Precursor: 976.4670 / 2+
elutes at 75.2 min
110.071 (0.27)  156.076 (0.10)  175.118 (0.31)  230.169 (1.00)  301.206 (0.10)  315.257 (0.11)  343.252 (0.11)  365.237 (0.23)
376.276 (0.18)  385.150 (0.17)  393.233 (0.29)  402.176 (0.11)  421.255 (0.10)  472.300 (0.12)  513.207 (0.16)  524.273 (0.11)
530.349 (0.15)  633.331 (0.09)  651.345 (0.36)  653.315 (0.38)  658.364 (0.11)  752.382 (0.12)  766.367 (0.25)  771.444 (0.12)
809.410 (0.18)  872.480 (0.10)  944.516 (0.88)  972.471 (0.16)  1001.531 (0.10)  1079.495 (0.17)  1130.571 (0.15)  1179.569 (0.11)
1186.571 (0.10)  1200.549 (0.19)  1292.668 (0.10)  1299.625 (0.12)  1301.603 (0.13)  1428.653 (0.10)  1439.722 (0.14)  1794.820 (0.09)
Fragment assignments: 175.118 -> y(1), 421.255 -> y(3), 651.345 -> y(5), 766.367 -> y(6), 1200.549 -> y(10), 1299.625 -> y(11), 1428.653 -> y(12), 393.233 -> b(1), 524.273 -> b(2), 653.315 -> b(3), 752.382 -> b(4), 809.410 -> b(5), 972.471 -> b(6), 1186.571 -> b(8), 1301.603 -> b(9), 633.331 -> y(5)-H2O, 365.237 -> a(1), 230.169 -> whole tag
Top candidate: (tmt)-YMEVGYVDDTEFVR, 0.99
Mods: a TMT 6/10/11-plex tag on the N-terminus
Calculated mass: 1950.9236 Da
Backbone bonds with an ion: 10 of 13
Neutral mass: 1950.919 Da
Likely interfering peptide: (tmt)-LEGELTEEVEM(ox)AK(tmt)/2 at m/z 976.52, with 376.276 -> y(1), 658.364 -> b(4), 771.444 -> b(5), 1001.531 -> b(7), 1130.571 -> b(8)

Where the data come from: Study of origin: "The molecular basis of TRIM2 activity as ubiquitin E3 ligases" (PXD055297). The study covers Homo sapiens and Mus musculus. Sample details: method: TMT isobaric labelling, high pH reversed-phase fractionation, nanoLC-MS/MS DDA; fraction: fraction 7. Protease used: trypsin. Spectra were acquired by HCD fragmentation.